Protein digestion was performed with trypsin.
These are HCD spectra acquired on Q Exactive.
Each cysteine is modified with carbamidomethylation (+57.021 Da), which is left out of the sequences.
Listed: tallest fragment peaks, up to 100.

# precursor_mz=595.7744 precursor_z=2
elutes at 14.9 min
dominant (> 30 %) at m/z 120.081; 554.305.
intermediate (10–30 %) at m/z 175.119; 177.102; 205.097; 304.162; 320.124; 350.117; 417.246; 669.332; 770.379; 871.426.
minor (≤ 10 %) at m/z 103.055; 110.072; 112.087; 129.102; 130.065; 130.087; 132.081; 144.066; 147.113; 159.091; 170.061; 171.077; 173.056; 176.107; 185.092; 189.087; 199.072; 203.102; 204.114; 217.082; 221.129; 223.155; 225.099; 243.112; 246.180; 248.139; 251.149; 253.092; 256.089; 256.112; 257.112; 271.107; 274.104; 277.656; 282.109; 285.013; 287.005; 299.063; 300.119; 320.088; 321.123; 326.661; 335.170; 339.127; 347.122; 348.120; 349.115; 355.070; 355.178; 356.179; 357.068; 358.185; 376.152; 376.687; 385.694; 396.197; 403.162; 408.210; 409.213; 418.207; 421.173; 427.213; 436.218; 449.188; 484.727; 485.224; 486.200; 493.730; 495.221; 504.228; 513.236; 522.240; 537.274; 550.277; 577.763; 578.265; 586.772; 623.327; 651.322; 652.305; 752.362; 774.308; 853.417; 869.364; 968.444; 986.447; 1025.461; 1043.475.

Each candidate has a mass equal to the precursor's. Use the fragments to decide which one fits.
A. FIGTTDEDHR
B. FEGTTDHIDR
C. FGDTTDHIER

The answer is C, FGDTTDHIER. A count of matched b and y ions gives 4 for A, 3 for B and 18 for C.

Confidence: 99%
Labelled peaks:
| m/z | ion |
|---|---|
| 110.07 | imm(H) |
| 112.09 | imm(R-NH3) |
| 120.08 | imm(F) |
| 173.06 | internal-GD |
| 175.12 | y(1) |
| 177.10 | a(2) |
| 185.09 | internal-TT-H2O |
| 189.09 | internal-DT-CO |
| 199.07 | internal-DT-H2O |
| 203.10 | internal-TT |
| 205.10 | b(2) |
| 217.08 | internal-DT |
| 223.16 | internal-HI-CO |
| 225.10 | internal-DH-CO |
| 251.15 | internal-HI |
| 253.09 | internal-DH |
| 274.10 | internal-GDT |
| 304.16 | y(2) |
| 320.12 | b(3) |
| 335.17 | y(5)^2 |
| 376.69 | y(6)-H2O^2 |
| 385.69 | y(6)^2 |
| 403.16 | b(4)-H2O |
| 417.25 | y(3) |
| 421.17 | b(4) |
| 427.21 | y(7)-H2O^2 |
| 436.22 | y(7)^2 |
| 484.73 | y(8)-H2O^2 |
| 493.73 | y(8)^2 |
| 495.22 | internal-DHIE |
| 513.24 | y(9)-H2O^2 |
| 522.24 | y(9)^2 |
| 537.27 | y(4)-NH3 |
| 554.31 | y(4) |
| 586.77 | p-H2O^2 |
| 651.32 | y(5)-H2O |
| 652.31 | y(5)-NH3 |
| 669.33 | y(5) |
| 752.36 | y(6)-H2O |
| 770.38 | y(6) |
| 774.31 | b(7) |
| 853.42 | y(7)-H2O |
| 871.43 | y(7) |
| 968.44 | y(8)-H2O |
| 986.45 | y(8) |
| 1025.46 | y(9)-H2O |
| 1043.48 | y(9) |